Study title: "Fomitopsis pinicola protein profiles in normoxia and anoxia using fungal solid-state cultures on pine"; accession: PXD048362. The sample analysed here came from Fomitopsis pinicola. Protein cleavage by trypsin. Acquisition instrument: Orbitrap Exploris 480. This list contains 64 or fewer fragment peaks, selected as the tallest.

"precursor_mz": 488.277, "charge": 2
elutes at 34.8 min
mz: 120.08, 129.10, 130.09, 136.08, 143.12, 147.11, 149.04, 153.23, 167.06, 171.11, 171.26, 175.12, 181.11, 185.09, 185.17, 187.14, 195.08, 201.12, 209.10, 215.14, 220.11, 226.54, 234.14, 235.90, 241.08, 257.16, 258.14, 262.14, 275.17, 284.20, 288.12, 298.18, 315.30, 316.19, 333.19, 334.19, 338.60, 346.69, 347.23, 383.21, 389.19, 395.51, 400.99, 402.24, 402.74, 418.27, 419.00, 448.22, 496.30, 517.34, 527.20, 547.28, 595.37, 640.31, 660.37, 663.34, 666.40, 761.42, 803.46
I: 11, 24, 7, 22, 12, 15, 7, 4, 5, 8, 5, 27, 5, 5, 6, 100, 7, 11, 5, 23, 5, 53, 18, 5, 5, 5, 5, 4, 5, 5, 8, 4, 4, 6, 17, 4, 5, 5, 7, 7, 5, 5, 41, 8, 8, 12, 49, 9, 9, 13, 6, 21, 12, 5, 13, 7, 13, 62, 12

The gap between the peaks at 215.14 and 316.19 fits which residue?
It works out to 101.05, which fits threonine (T) (residue mass 101.05).

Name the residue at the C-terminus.
That is arginine (R).

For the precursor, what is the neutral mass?
974.539 Da, which is the difference m/z − 1.00728 multiplied by 2.

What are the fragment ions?
175.12 → y1 +R
333.19 → y3 +SA
448.22 → y4 +D
547.28 → y5 +V
660.37 → y6 +L
761.42 → y7 +T
215.14 → b2 +TI
316.19 → b3 +T
298.18 → b3-H2O
187.14 → a2

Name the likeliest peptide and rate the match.
TITLVDSAR
Match confidence: high, 99%
Probably co-isolated: QETDAIHAVLAHR [z=3] - y4 496.30, y5 595.37, y6 666.40, y7 803.46